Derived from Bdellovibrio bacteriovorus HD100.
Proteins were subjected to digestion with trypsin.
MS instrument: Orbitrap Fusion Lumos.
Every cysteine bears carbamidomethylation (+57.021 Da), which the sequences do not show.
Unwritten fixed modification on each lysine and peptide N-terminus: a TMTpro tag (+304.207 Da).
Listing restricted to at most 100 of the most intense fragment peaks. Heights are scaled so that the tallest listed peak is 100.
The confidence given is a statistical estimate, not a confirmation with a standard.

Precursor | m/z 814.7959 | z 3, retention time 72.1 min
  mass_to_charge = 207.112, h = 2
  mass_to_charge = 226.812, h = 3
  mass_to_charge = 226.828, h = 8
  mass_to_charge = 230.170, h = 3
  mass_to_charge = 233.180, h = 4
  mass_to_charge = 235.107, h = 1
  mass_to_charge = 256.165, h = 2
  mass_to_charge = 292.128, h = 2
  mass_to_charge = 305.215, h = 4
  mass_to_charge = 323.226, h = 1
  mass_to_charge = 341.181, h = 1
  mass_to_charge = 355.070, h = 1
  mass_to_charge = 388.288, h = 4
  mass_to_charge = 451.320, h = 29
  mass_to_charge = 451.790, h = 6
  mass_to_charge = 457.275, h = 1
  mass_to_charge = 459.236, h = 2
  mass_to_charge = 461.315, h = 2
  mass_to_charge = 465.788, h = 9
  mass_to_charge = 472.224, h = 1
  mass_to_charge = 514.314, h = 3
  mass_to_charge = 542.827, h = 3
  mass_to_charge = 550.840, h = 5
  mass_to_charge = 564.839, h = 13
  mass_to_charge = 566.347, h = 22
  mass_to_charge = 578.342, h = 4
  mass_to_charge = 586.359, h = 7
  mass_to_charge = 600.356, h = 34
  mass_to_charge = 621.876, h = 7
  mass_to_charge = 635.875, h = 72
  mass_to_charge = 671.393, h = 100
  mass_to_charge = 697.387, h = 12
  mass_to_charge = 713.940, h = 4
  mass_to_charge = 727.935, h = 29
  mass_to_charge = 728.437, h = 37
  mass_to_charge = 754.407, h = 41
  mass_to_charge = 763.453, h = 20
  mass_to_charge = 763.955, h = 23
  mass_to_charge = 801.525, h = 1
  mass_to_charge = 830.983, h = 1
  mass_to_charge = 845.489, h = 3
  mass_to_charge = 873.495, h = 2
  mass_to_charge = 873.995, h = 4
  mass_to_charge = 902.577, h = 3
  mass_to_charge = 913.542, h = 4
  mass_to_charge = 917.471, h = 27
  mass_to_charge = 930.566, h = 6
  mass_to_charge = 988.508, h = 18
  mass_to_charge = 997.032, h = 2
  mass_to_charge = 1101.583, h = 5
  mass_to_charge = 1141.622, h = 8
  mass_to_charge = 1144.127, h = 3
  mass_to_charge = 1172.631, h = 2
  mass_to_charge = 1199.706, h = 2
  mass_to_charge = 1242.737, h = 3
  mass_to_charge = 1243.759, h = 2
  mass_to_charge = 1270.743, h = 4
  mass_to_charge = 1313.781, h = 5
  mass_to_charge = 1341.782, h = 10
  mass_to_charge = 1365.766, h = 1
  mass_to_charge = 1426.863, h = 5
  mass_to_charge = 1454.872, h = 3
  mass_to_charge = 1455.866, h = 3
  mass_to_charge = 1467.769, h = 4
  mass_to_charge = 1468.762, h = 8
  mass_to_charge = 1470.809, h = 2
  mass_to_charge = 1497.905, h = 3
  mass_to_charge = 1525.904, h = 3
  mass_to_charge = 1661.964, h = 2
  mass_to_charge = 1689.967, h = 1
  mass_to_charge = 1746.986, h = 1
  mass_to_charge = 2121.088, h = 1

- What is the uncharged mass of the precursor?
  2441.366 Da [(m/z − 1.00728) × 3].

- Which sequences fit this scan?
  1. RIINEPTAAALAYGMDK: confident

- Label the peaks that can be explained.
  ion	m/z
y1 +K	451.320
y2 +D	566.347
y3 +M	697.387
y4 +G	754.407
y5 +Y	917.471
y5^2	459.236
y6 +A	988.508
y7 +L	1101.583
y8 +A	1172.631
b1 +R	461.315
b4 +IIN	801.525
b5 +E	930.566
b5^2	465.788
b6^2 +P	514.314
b7^2 +T	564.839
b8 +A	1199.706
b8^2	600.356
b9 +A	1270.743
b9^2	635.875
b10 +A	1341.782
b10^2	671.393
b11 +L	1454.872
b11^2	727.935
b12 +A	1525.904
b12^2	763.453
b14^2 +YG	873.495
b5-17	913.542
b5-17^2	457.275
a5	902.577
a10	1313.781
a11	1426.863
a12	1497.905
internal AY-28	207.112
internal AY	235.107
internal AAL	256.165
internal AYG	292.128
internal PTAA	341.181
whole tag	305.215
b11^2+i	728.437
b12^2+i	763.955
b14^2+i	873.995
b11+i	1455.866

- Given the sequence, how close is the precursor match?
  Computed m/z 814.7939, giving +2.5 ppm error.

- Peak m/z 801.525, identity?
  Assignment for m/z 801.525: b4, i.e. the first 4 residues (RIIN), charge 1+.

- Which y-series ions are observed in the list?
  y1, y2, y3, y4, y5, y6, y7 and y8.